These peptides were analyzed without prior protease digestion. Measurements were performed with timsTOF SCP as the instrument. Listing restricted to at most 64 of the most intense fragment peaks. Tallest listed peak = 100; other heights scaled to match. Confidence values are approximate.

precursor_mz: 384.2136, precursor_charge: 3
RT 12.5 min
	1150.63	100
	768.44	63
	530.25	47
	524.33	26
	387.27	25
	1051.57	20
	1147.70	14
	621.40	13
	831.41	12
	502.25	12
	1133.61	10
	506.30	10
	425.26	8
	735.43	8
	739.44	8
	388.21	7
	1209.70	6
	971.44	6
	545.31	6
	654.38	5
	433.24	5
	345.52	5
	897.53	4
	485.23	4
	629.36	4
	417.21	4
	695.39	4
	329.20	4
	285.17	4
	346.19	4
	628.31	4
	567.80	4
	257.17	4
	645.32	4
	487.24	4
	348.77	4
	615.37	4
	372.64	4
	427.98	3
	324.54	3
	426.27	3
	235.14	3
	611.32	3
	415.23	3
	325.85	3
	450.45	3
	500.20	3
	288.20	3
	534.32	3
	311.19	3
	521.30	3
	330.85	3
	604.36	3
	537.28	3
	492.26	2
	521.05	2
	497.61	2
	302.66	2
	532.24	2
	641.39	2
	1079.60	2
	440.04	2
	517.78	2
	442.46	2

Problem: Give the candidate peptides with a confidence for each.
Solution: RQMNPHIRV
Chance of being right: 99%

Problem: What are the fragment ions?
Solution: 387.27: y(3) | 524.33: y(4) | 621.40: y(5) | 311.19: y(5) 2+ | 735.43: y(6) | 285.17: b(2) | 530.25: b(4) | 604.36: y(5)-NH3 | 257.17: a(2) | 388.21: a(3) | 502.25: a(4) | 1150.63: precursor

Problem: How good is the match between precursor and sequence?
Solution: Theoretical m/z 384.2136; mass error 0.0 ppm.

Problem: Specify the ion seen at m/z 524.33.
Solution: You are looking at y(4) at m/z 524.33, which corresponds to the last 4 residues (HIRV), charge 1+.